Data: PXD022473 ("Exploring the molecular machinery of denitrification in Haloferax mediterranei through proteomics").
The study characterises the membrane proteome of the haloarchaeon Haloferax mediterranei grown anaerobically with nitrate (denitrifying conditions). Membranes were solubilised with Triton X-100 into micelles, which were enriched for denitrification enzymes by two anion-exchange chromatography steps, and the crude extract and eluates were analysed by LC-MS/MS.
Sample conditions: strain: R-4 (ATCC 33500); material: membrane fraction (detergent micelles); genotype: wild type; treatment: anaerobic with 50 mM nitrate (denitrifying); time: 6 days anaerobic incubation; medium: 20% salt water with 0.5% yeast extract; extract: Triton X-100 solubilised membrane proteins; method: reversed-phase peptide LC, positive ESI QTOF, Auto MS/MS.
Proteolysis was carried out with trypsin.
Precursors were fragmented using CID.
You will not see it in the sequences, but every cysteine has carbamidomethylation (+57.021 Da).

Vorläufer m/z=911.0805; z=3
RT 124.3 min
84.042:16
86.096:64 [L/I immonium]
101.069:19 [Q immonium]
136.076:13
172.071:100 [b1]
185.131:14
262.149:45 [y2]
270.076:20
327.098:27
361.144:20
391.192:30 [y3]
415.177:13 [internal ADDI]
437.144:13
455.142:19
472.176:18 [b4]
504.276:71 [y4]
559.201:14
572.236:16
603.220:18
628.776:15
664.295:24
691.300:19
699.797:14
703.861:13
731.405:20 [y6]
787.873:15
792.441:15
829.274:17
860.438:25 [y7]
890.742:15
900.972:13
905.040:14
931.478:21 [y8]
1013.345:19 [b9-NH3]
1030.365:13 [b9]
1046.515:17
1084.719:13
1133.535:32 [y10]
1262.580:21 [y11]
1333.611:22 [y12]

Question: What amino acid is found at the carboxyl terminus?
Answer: R, that is, arginine.

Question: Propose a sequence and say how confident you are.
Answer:
* (+43.01)-QDGQEQADDIIAAAESDAENILESR (fairly high)

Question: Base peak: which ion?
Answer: The ion b1 gives the peak at m/z 172.071; it corresponds to the first residue (Q), charge 1+.

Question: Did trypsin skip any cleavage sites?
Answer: None.

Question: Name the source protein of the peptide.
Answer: A-type ATP synthase subunit E (atpE, I3R1C8), residues 23 to 47.